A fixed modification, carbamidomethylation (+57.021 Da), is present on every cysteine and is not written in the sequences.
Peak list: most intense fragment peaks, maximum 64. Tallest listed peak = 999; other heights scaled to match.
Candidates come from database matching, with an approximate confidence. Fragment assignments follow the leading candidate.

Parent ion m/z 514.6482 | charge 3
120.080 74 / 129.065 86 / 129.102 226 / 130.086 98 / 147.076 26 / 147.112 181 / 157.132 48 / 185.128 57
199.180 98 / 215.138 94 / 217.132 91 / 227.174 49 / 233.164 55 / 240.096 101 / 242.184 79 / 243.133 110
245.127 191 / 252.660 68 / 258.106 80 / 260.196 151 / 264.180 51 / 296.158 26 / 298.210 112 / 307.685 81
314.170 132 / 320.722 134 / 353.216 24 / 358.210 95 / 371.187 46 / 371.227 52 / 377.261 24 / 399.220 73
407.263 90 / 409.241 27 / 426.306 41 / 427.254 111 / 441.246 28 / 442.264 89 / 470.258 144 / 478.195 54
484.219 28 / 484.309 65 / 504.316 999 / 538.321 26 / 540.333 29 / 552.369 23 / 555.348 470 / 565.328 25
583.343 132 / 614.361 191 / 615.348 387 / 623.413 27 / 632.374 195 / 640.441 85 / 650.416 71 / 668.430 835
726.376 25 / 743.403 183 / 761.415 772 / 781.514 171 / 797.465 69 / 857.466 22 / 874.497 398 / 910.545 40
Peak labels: 120.080 (imm(F)); 129.102 (y1-18); 130.086 (y1-17); 147.112 (y1); 157.132 (int LA-28); 185.128 (int LA); 199.180 (int LL-28); 215.138 (int EL-28); 217.132 (int PF-28); 227.174 (int LL); 240.096 (int EQ-18); 242.184 (b2); 243.133 (int EL); 245.127 (int PF); 252.660 (y4^2); 258.106 (int EQ); 260.196 (y2); 296.158 (int ELA-18); 298.210 (int LAL); 314.170 (int ELA); 353.216 (b3-18); 358.210 (int PFI); 371.227 (b3); 407.263 (y3); 427.254 (int ELAL); 442.264 (int KELA); 484.309 (b4); 504.316 (y4); 538.321 (b5-17); 555.348 (b5); 615.348 (y5-17); 632.374 (y5); 650.416 (b6-18); 668.430 (b6); 743.403 (y6-18); 761.415 (y6); 781.514 (b7); 857.466 (y7-17); 874.497 (y7)
Candidate sequences: {"LKELALLEQPFIK": "near certain"}
Intensity explained: 82%; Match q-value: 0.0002; Observed mass: 1540.923 Da; Order not shown by the fragments: L1-K2

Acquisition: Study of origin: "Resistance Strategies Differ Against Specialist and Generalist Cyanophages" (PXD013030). The sample: organism: Synechococcus; treatment: cyanophage infection. The protease used was trypsin. Fragmentation by HCD; spectra measured on Q Exactive.